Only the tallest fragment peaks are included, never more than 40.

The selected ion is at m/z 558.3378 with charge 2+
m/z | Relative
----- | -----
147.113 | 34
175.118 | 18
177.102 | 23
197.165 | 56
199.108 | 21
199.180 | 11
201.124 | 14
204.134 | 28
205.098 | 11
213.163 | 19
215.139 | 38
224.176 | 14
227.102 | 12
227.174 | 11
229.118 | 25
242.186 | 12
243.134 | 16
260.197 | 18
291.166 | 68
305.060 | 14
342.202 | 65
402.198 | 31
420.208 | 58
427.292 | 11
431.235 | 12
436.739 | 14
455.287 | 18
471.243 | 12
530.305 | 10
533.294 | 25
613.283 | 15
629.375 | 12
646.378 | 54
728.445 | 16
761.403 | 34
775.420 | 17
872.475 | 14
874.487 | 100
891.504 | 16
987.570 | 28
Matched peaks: 874.487: y8; 291.166: y3; 342.202: internal-ILD; 420.208: y4; 646.378: y6; 215.139: internal-IE-CO; 761.403: y7; 147.113: y1; 402.198: y4-H2O; 987.570: y9; 204.134: y2; 533.294: y5; 229.118: internal-LD; 455.287: internal-ILDL; 243.134: internal-IE; 201.124: internal-LD-CO; 224.176: b2-H2O; 471.243: internal-DLIE; 242.186: b2; 199.180: internal-IL-CO; 227.174: internal-IL
First choice: KILDLIESGK
Probability: 0.99
Modifications: none
Chemical formula: C50H90N12O16
Error: +1.1 ppm
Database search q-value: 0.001
Cleavage: one end was not made by the enzyme

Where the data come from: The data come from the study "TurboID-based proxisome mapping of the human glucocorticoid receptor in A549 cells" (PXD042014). This one is from Homo sapiens. Conditions of this sample: strain: A549; material: cells; extract: streptavidin pull-down of biotinylated proteins. Digest: trypsin. Tandem mass spectra were obtained on Q Exactive HF by means of HCD fragmentation.